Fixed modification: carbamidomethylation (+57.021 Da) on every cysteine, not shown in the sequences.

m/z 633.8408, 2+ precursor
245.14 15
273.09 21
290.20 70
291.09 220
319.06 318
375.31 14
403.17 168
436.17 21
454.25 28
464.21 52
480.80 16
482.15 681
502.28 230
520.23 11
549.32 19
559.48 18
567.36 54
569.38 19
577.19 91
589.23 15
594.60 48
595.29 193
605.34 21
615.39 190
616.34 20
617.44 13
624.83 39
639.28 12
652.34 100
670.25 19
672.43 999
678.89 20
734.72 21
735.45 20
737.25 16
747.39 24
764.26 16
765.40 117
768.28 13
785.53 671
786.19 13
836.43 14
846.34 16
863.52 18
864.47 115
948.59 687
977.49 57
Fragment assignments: 290.20: y2 +DR | 403.17: y3 +L | 502.28: y4 +V | 615.39: y5 +L | 672.43: y6 +G | 785.53: y7 +I | 948.59: y8 +Y | 319.06: b2 +(+26)-EY | 482.15: b3 +Y | 595.29: b4 +I | 652.34: b5 +G | 765.40: b6 +L | 864.47: b7 +V | 977.49: b8 +L | 273.09: y2-17 | 464.21: b3-18 | 577.19: b4-18 | 747.39: b6-18 | 291.09: a2 | 454.25: a3 | 567.36: a4 | 624.83: parent-18(2+) | 616.34: y5 iso1
Interpretation: (+26)-EYYIGLVLDR (80%); or other (20%)
Observed mass: 1265.667 Da

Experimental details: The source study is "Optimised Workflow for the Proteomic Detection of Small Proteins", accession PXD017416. The sample originates from Bacillus subtilis subsp. subtilis str. 168. Recorded for this sample: strain: 168 trp+; material: cells; extract: trypsin digest; method: LTQ Orbitrap Elite, CID. Proteolysis was carried out with trypsin. Precursor fragmentation: CID. Fragment masses are of low resolution, good to about 0.5 m/z.